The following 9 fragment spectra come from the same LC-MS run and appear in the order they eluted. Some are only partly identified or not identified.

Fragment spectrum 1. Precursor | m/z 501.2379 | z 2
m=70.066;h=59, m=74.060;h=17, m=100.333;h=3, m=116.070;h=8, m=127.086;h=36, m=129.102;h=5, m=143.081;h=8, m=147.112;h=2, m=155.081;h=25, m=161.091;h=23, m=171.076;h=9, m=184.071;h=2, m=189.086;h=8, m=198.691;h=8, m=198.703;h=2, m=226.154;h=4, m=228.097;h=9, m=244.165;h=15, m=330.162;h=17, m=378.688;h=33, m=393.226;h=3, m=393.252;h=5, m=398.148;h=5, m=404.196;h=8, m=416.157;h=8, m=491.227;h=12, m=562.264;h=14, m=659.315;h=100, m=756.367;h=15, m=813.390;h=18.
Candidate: TSGPPASC(+57.02)PK
Certainty: firm
Interpreted peaks:
y_1	147.112
y_2	244.165
y_3	404.196
y_4	491.227
y_5	562.264
y_6	659.315
y_6^2+	330.162
y_7	756.367
y_7^2+	378.688
y_8	813.390
b_2	189.086
y_1-H2O	129.102
y_2-H2O	226.154
b_2-H2O	171.076
b_3-H2O	228.097
a_1	74.060
a_2	161.091
internal GP-CO	127.086
internal GP	155.081
internal PASC(+57.02)	416.157
imm P	70.066

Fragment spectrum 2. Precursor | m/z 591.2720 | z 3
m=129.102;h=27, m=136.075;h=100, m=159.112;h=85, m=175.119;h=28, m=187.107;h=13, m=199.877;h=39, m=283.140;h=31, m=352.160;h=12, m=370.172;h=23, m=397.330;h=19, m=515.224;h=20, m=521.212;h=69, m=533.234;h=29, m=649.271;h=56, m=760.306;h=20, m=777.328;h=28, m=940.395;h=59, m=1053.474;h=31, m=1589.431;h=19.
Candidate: SVPANSYIYQQGC(+57.02)ER
Certainty: firm
Interpreted peaks:
y_1	175.119
y_4	521.212
y_5	649.271
y_6	777.328
y_7	940.395
y_8	1053.474
b_2	187.107
y_6-NH3	760.306
a_2	159.112
internal PAN	283.140
internal PANS	370.172
internal PANSY	533.234
imm Y	136.075

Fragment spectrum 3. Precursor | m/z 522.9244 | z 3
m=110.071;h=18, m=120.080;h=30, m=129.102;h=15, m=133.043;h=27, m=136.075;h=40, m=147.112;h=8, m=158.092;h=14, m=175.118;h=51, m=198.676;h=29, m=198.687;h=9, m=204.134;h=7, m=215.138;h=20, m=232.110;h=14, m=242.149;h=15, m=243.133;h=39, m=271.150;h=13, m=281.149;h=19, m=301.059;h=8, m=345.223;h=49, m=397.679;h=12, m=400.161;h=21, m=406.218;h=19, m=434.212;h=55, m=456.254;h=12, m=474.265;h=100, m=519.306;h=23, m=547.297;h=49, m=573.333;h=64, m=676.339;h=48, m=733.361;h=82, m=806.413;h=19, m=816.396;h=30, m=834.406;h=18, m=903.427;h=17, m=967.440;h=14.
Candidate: RNYLEGTC(+57.02)VEGLR
Certainty: firm
Interpreted peaks:
y_1	175.118
y_3	345.223
y_4	474.265
y_5	573.333
b_2	271.150
b_3	434.212
b_4	547.297
b_5	676.339
b_6	733.361
b_7	834.406
y_1-NH3	158.092
y_4-H2O	456.254
b_7-H2O	816.396
a_3	406.218
a_7	806.413
internal LE-CO	215.138
internal LE	243.133
imm C(cam)	133.043
imm Y	136.075

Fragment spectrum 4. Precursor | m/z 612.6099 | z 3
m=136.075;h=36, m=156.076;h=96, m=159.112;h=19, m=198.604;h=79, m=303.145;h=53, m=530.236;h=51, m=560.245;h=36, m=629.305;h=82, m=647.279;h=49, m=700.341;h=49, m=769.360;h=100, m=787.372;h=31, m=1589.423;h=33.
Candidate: HTFSGVASVESSSGEAFH
Certainty: good
Interpreted peaks:
y_1	156.076
y_2	303.145
y_5	560.245
y_6	647.279
b_5	530.236
b_6	629.305
b_7	700.341
b_8	787.372
b_8-H2O	769.360

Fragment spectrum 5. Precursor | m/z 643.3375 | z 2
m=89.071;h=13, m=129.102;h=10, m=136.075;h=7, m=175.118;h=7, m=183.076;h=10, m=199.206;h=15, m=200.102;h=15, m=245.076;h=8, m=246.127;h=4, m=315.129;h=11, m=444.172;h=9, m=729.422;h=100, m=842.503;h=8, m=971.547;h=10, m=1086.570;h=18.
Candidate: AQDEIPALSVSR
Certainty: good
Interpreted peaks:
y_1	175.118
y_7	729.422
y_8	842.503
y_9	971.547
y_10	1086.570
b_2	200.102
b_3	315.129
b_4	444.172
b_2-NH3	183.076
internal DE	245.076

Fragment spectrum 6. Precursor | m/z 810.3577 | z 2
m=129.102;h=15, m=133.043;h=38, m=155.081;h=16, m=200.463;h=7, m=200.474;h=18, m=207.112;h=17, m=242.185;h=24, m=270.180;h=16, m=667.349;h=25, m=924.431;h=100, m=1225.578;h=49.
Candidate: SFC(+57.02)PGFPC(+57.02)PGSPGPR
Certainty: tentative
Interpreted peaks:
y_7	667.349
y_9	924.431
y_12	1225.578
a_2	207.112
internal PG	155.081
imm C(cam)	133.043

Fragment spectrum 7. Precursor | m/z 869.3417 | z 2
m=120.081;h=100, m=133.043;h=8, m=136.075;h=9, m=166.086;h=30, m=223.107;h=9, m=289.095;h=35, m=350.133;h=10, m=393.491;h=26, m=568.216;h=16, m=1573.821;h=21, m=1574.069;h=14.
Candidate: SDFSQEAGQGYC(+57.02)QGGF
Certainty: good
Interpreted peaks:
y_1	166.086
y_2	223.107
y_5	568.216
b_3	350.133
internal C(+57.02)Q	289.095
imm F	120.081
imm C(cam)	133.043
imm Y	136.075

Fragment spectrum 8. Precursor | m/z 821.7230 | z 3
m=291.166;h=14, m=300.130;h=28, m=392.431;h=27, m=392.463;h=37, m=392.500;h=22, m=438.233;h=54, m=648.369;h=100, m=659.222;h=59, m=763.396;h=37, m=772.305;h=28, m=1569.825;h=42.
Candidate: (+57.02)-NQEDDLTETNLEQIDPIFGSK
Certainty: tentative
Interpreted peaks:
y_3	291.166
y_4	438.233
y_6	648.369
y_7	763.396
b_2	300.130
b_5	659.222
b_6	772.305

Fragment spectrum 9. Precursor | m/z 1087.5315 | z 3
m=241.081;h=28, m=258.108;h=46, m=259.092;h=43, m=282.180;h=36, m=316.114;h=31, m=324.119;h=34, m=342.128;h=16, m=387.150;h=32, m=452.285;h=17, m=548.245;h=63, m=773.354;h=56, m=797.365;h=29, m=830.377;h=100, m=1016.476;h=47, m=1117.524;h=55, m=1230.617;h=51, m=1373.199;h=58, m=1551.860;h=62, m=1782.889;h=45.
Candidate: AGEEEPLAVAWSTHGPADLVLTSVGPQHAGTY
Certainty: good
Interpreted peaks:
y_5	548.245
y_7	773.354
y_8	830.377
y_10	1016.476
y_11	1117.524
y_12	1230.617
y_18	1782.889
y_27^2+	1373.199
b_3	258.108
b_4	387.150
b_8	797.365
internal EE-H2O	241.081
internal EE	259.092
internal PLA	282.180
internal GEE	316.114
internal PLAVA	452.285

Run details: The sample originates from Bos taurus. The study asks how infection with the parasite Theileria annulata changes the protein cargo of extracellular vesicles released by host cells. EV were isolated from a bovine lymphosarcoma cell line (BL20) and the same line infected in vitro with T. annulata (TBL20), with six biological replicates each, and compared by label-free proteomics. Experimental condition: strain: TBL20 (BL20 infected with Theileria annulata Hissar); material: extracellular vesicles from culture supernatant; treatment: Theileria annulata infection; time: 12 hours conditioning; medium: RPMI with 20% EV-depleted fetal calf serum; extract: ultracentrifugation EV pellet, tryptic digest. Proteolysis was carried out with trypsin. Instrument for these spectra: Q Exactive.